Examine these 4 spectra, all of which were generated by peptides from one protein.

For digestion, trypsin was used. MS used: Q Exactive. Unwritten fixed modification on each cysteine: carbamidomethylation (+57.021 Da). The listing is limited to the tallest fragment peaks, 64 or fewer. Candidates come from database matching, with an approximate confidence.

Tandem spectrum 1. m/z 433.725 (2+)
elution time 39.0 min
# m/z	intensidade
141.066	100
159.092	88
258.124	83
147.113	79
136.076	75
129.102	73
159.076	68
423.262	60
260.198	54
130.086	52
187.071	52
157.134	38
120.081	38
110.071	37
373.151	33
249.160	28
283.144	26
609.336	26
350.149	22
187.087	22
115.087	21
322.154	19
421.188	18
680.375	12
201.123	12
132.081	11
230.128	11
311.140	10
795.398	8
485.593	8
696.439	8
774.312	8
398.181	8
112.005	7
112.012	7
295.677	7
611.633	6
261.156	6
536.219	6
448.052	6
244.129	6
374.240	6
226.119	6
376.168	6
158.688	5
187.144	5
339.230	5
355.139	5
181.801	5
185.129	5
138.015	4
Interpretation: ADAWYLK
Match confidence: near certain, 99%
What each peak is: 129.102 (y1-H2O); 130.086 (y1-NH3); 136.076 (imm. Y); 147.113 (y1); 159.076 (a2); 159.092 (imm. W); 187.071 (b2); 230.128 (int AW-CO); 258.124 (int AW); 260.198 (y2); 322.154 (int WY-CO); 350.149 (int WY); 373.151 (int DAW); 421.188 (int AWY); 423.262 (y3); 609.336 (y4); 680.375 (y5); 795.398 (y6)

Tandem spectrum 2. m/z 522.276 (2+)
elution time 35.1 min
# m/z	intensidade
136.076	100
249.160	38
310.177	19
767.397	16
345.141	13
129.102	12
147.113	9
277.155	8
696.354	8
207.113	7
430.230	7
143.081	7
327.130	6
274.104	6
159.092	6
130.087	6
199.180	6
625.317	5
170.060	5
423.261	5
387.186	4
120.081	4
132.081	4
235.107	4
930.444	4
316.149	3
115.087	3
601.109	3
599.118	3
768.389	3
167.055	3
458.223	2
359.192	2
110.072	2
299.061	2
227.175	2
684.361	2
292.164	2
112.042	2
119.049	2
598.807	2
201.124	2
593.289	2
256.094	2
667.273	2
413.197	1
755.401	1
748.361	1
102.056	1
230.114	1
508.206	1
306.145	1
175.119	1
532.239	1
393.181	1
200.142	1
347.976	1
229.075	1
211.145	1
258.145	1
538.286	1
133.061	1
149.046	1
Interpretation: LYAASDIYK
Match confidence: near certain, 99%
What each peak is: 115.087 (int AA-CO); 129.102 (y1-H2O); 130.087 (y1-NH3); 136.076 (imm. Y); 143.081 (int AA); 147.113 (y1); 207.113 (int YA-CO); 230.114 (int AAS); 235.107 (int YA); 249.160 (a2); 256.094 (int ASD-H2O); 274.104 (int ASD); 277.155 (b2); 292.164 (y2-H2O); 306.145 (int YAA); 310.177 (y2); 316.149 (int SDI); 345.141 (int AASD); 387.186 (int ASDI); 423.261 (y3); 538.286 (y4); 625.317 (y5); 696.354 (y6); 767.397 (y7); 930.444 (y8)

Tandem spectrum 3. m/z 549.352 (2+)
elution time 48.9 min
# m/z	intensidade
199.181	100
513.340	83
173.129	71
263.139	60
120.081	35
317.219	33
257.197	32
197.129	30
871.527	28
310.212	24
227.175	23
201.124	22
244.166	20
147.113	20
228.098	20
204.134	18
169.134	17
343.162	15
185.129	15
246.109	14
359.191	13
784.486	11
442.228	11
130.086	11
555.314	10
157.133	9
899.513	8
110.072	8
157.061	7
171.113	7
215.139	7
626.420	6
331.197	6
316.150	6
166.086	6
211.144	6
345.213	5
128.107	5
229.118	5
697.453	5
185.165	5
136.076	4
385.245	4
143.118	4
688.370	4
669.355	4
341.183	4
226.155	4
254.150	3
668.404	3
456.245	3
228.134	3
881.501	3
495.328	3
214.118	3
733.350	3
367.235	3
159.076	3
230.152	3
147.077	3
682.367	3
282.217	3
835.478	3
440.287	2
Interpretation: LLSSALPVIGK
Match confidence: near certain, 99%
What each peak is: 130.086 (y1-NH3); 147.113 (y1); 199.181 (a2); 204.134 (y2); 227.175 (b2); 228.098 (int SSA-H2O); 246.109 (int SSA); 310.212 (int LPV); 317.219 (y3); 359.191 (int LSSA); 367.235 (int PVIG); 513.340 (y5); 626.420 (y6); 697.453 (y7); 784.486 (y8); 871.527 (y9)

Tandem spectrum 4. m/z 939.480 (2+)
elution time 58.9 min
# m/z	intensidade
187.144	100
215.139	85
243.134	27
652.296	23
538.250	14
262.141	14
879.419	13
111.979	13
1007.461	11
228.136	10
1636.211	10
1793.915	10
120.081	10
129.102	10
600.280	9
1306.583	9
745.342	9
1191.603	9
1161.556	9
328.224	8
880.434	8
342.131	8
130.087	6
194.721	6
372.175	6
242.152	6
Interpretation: TLLEETAIQNLNFEDK
Match confidence: near certain, 99%
What each peak is: 120.081 (imm. F); 129.102 (y1-H2O); 130.087 (y1-NH3); 187.144 (a2); 215.139 (b2); 228.136 (int NL); 242.152 (int IQ); 243.134 (int LE); 262.141 (y2); 328.224 (b3); 372.175 (int LEE); 538.250 (y4); 652.296 (y5); 879.419 (y7); 880.434 (y15-NH3++); 1191.603 (y10)

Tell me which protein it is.
TPR protein (TPE_1563, S6A082, Treponema pedis).

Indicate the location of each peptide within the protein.
LYAASDIYK (140-148), ADAWYLK (260-266), TLLEETAIQNLNFEDK (298-313), LLSSALPVIGK (533-543).

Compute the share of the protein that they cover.
The peptides cover 43 of the 658 residues, i.e. 7%.